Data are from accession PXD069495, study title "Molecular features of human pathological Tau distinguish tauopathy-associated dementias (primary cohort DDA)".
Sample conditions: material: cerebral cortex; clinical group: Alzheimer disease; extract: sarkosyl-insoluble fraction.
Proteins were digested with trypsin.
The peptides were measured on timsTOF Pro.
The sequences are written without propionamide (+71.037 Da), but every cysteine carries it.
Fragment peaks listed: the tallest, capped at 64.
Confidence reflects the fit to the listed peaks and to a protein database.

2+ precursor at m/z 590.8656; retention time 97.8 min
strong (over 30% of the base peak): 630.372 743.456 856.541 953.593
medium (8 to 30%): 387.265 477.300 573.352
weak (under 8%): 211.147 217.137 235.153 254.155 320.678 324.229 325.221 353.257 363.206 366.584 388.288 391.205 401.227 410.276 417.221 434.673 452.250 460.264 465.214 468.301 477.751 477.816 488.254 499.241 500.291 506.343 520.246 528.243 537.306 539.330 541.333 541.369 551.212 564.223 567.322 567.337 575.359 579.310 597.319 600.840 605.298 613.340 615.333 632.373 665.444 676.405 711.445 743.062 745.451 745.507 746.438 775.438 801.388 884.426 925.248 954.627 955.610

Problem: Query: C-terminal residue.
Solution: Arginine, symbol R.

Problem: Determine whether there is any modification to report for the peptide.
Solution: Modifications to report: none.

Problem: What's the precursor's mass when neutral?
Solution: Computed: 1179.717 Da. Method: (m/z − 1.00728) × 2.

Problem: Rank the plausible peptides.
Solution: {"AGVPLIGWVLR": 0.99}

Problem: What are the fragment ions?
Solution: 324.229 (internal PLI) | 477.300 (y8²⁺) | 573.352 (y4) | 613.340 (y5-NH3) | 630.372 (y5) | 743.456 (y6) | 856.541 (y7) | 953.593 (y8)

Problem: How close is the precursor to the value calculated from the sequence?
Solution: +3.2 ppm, based on a calculated m/z of 590.8637.

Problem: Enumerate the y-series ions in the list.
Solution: y4, y5, y6, y7 and y8.